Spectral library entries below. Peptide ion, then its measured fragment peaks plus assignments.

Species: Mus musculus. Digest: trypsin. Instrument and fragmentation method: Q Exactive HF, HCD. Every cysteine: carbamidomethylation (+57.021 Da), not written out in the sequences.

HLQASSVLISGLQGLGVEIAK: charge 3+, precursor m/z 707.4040
120.080	7	?
129.102	19	y1-18
130.086	9	y1-17
143.117	14	int GL-28
147.112	16	y1
157.097	6	int GV
159.091	6	?
171.112	12	int GL
186.087	6	int QG
199.179	7	?
200.138	6	y2-18
201.122	10	y2-17
218.149	30	y2
223.155	11	a2
240.133	9	int ISG-18
242.149	11	int LQ
251.149	18	b2
258.144	13	int ISG
262.150	7	?
286.139	13	int GVE
296.195	6	?
299.170	9	int GLQ
331.233	20	y3
339.164	8	?
353.185	8	b7-18^2
361.196	8	b3-18
362.191	12	b7^2
379.207	7	b3
399.221	6	int LGVE
410.244	8	?
418.733	18	b8^2
438.234	8	?
442.265	9	y4-18
448.760	9	y9-18^2
450.243	10	b4
456.244	7	?
460.274	27	y4
475.273	6	b9^2
537.272	8	b5
538.292	8	b11-18^2
559.342	11	y5
567.279	7	?
569.321	6	?
606.297	20	b6-18
616.364	45	y6
624.305	20	b6
695.384	10	a7
705.364	40	b7-18
723.374	77	b7
729.447	14	y7
786.467	82	y8
808.462	9	a8
818.447	10	b8-18
836.458	100	b8
896.514	10	y9-18
897.500	31	y9-17
914.522	22	y9
949.551	20	?
1027.609	9	y10
1075.571	12	?
1084.630	17	y11
1093.593	17	b11
1171.662	33	y12
1206.677	6	b12
Reliability: 0.99

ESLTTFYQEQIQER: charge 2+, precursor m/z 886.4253
120.080	22	imm F
129.102	9	?
130.086	4	?
136.075	13	imm Y
141.102	6	?
147.112	7	?
167.081	5	?
169.096	9	?
169.133	5	?
171.076	6	?
173.128	7	int SL-28
175.119	37	y1
181.061	10	?
185.091	20	?
187.143	7	int LT-28
189.086	6	a2
197.128	10	int LT-18
199.071	29	b2-18
201.122	8	int SL
215.138	14	int LT
217.081	24	b2
221.126	6	int TF-28
240.096	5	int QE-18
249.123	7	int TF
258.107	8	int QE
266.149	6	?
277.116	3	?
284.159	14	?
292.128	5	int YQ
294.143	6	?
298.175	5	?
300.117	3	?
302.169	5	a3
304.160	11	y2
312.154	31	b3-18
330.163	8	b3
332.158	9	?
367.196	7	?
385.167	5	?
395.190	17	?
409.207	7	?
413.201	18	b4-18
415.190	6	y3-17
431.212	6	b4
432.218	28	y3
478.227	22	?
496.239	20	?
514.250	9	b5-18
524.244	8	?
545.302	18	y4
578.237	6	?
620.350	13	?
643.305	8	?
656.329	5	y5-17
673.362	26	y5
802.401	37	y6
912.449	6	y7-18
913.440	9	y7-17
930.458	55	y7
1076.498	6	y8-17
1093.523	100	y8
1240.591	69	y9
1341.640	58	y10
1442.685	31	y11
Reliability: 0.99

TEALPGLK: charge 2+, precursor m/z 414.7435
120.081	28	?
129.066	11	?
129.102	47	y1-18
130.065	12	?
130.086	20	y1-17
132.081	14	?
136.075	16	?
140.070	45	?
141.065	8	?
141.102	8	?
143.118	9	?
147.113	33	y1
155.081	31	?
157.133	8	?
158.093	8	?
159.076	9	?
159.091	21	?
168.065	23	?
169.133	7	?
170.060	9	?
171.113	7	?
173.092	6	?
175.119	37	?
183.112	7	?
183.149	10	?
185.091	23	?
185.165	7	?
187.070	6	?
187.086	13	?
197.127	8	?
201.123	13	?
203.102	100	a2
213.086	11	b2-18
215.139	8	?
226.118	7	?
231.097	42	b2
232.140	16	?
240.170	9	?
260.139	12	?
260.195	14	y2
268.165	25	int LPG
272.173	6	?
274.118	16	?
274.186	11	?
301.150	25	?
302.134	8	b3
314.112	7	?
317.218	14	y3
339.203	8	int ALPG
344.975	20	?
347.168	11	?
396.260	6	y4-18
403.228	9	?
420.209	6	?
485.280	8	?
527.359	7	y5
532.274	15	?
543.287	16	?
549.244	6	?
598.391	33	y6
600.311	21	?
645.354	9	?
727.429	7	y7
734.403	6	?
Reliability: 0.99

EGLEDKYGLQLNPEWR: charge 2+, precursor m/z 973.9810
120.081	28	?
129.102	64	?
130.086	8	?
136.076	41	imm Y
147.112	34	?
159.092	9	imm W
175.119	44	y1
187.071	20	b2
201.086	9	?
201.124	9	?
215.139	9	int LE-28
216.098	18	?
217.081	17	int ED-28
223.517	8	?
229.118	7	?
235.108	9	?
243.133	8	int LE
244.128	9	int DK
245.076	74	int ED
248.160	19	?
253.092	25	?
254.150	7	?
258.144	7	?
282.144	14	b3-18
300.155	18	b3
304.161	7	?
316.113	66	?
337.148	7	?
342.128	9	?
361.197	34	y2
366.176	7	?
404.248	22	?
439.221	7	?
530.300	7	?
570.266	9	y4-17
587.295	51	y4
590.330	8	?
629.323	25	y10-18^2
691.375	8	?
701.332	26	y5
702.366	17	y11^2
814.412	20	y6
817.368	18	b7-18
835.379	18	b7
942.478	34	y7
964.487	6	?
964.975	8	precursor-18^2
965.472	20	precursor-17^2
970.501	8	?
991.475	17	?
1040.496	8	?
1055.546	15	y8
1112.584	100	y9
1138.546	20	?
1163.544	7	?
1267.599	8	?
1268.585	14	?
1275.644	88	y10
1277.618	8	?
1345.661	16	?
1403.728	17	y11
1467.669	16	?
1507.680	15	?
1518.767	15	y12
Reliability: 0.99

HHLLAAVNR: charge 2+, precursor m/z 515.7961
120.080	6	?
129.102	22	?
130.086	4	?
147.112	4	?
159.243	3	?
175.118	30	y1
199.180	5	?
202.108	21	?
218.871	4	?
223.155	31	?
223.506	8	?
228.138	3	?
242.151	4	int AAV
247.129	20	a2
251.149	30	b4^2
258.098	52	?
272.135	16	y2-17
275.123	70	b2
304.985	4	?
370.196	32	b3-18
388.206	4	b3
441.248	5	?
447.269	6	y8^2
459.267	5	y4
530.303	28	y5
643.385	63	y6
712.383	5	?
756.468	100	y7
773.471	4	?
893.524	26	y8
Reliability: 0.99